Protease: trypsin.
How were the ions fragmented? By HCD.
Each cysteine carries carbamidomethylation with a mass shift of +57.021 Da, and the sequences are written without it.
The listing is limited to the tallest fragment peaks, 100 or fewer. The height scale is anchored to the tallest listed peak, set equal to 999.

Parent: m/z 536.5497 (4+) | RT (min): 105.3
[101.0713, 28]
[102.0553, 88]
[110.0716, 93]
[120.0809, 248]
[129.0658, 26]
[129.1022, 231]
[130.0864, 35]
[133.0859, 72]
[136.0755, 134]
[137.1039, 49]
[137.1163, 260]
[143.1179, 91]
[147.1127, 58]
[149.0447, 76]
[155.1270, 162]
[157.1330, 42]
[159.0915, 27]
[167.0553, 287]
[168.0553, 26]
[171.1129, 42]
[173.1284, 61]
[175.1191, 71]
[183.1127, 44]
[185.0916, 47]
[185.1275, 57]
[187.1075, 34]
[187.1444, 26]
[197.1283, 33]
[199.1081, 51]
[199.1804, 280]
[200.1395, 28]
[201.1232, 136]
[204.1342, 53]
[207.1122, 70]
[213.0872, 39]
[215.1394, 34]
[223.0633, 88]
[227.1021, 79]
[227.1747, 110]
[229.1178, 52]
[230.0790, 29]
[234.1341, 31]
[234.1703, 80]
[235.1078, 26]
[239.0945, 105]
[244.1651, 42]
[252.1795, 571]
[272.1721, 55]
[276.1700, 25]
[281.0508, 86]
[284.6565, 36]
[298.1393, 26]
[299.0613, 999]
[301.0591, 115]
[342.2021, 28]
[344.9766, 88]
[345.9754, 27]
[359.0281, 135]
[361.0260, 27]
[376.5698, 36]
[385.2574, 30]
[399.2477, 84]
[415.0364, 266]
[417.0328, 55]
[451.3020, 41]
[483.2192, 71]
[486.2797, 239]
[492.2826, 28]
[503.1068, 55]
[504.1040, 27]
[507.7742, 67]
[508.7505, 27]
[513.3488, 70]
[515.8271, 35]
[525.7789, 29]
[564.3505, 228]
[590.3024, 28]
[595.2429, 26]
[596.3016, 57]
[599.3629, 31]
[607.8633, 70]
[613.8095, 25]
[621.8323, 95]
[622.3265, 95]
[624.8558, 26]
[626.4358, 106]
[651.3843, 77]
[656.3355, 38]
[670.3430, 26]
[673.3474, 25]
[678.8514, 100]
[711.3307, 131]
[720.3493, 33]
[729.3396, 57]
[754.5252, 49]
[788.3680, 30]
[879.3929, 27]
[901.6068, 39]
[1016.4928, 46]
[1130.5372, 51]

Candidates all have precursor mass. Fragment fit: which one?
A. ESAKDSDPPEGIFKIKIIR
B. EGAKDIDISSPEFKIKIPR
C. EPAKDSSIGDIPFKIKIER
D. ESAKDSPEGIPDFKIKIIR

B, namely EGAKDIDISSPEFKIKIPR. Totals of matched b and y ions: 1 for A, 17 for B, 4 for C and 1 for D.

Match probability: 99%
Peak annotations: a1 = 102.06 | imm. F = 120.08 | y1 = 175.12 | b4-NH3^2+ = 185.09 | y6^3+ = 252.18 | y2 = 272.17 | internal IDI = 342.20 | y9^3+ = 376.57 | y3 = 385.26 | y7^2+ = 451.30 | b5-H2O = 483.22 | b10^2+ = 508.75 | y4 = 513.35 | y8^2+ = 515.83 | y9^2+ = 564.35 | b6-H2O = 596.30 | y10-NH3^2+ = 599.36 | y10^2+ = 607.86 | y5 = 626.44 | y11^2+ = 651.38 | b7-H2O = 711.33 | b7 = 729.34 | y6 = 754.53 | y7 = 901.61 | b10 = 1016.49